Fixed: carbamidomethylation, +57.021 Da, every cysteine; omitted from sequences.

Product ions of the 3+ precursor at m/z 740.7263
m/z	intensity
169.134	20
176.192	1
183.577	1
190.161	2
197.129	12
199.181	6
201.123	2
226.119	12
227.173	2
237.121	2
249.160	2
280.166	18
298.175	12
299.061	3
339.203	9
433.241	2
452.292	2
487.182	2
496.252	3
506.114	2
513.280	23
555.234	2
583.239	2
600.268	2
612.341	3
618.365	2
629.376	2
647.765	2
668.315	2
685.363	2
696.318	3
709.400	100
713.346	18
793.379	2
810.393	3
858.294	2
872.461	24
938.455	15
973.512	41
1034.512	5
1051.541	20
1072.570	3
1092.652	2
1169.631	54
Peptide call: LLGDENAPQIPVTYPVPSGPR
Confidence in the match: 99%
Modified residues: none | Chemical formula: C100H158N26O31 | Calculated monoisotopic mass: 2219.1586 Da | Intensity explained: 91% | Cleavages seen: 11 of 20 | Protein: NADH-ubiquinone oxidoreductase 9.5 kDa subunit (BJF96_g5292, A0A2J8D0B0) | Protein's organism: Verticillium dahliae | Precursor neutral mass: 2219.157 Da
Matched peaks:
- 169.134: internal-PV-CO
- 197.129: internal-PV
- 199.181: a2
- 201.123: internal-VT
- 226.119: internal-PQ
- 227.173: b2
- 280.166: internal-PVT-H2O
- 298.175: internal-PVT
- 339.203: internal-PQI
- 496.252: y5-NH3
- 513.280: y5
- 612.341: y6
- 696.318: b7-NH3
- 709.400: y7
- 713.346: b7
- 793.379: b8-NH3
- 810.393: b8
- 872.461: y8
- 938.455: b9
- 973.512: y9
- 1034.512: b10-NH3
- 1051.541: b10
- 1072.570: y10
- 1169.631: y11

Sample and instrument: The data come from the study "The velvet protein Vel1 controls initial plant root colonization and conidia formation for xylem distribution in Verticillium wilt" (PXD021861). The sample was taken from Verticillium dahliae JR2. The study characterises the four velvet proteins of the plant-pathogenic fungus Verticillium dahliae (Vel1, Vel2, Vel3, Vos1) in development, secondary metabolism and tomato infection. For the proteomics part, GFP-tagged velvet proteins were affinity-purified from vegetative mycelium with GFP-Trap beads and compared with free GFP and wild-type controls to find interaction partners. Mycelium grown 72 h in potato dextrose medium; lysate GFP-Trap pull-down, glycine elution, chloroform-methanol precipitation, RapiGest, trypsin digestion, StageTip cleanup; nanoLC on PepMap C18 50 cm column, Q Exactive HF, HCD, label-free quantification. Sample conditions: strain: JR2; material: mycelium; medium: potato dextrose medium; time: 72 h growth; extract: GFP-Trap affinity pull-down. Protease: trypsin. Source instrument: Q Exactive HF. The software merged each recognised isotope cluster into one peak at charge 1.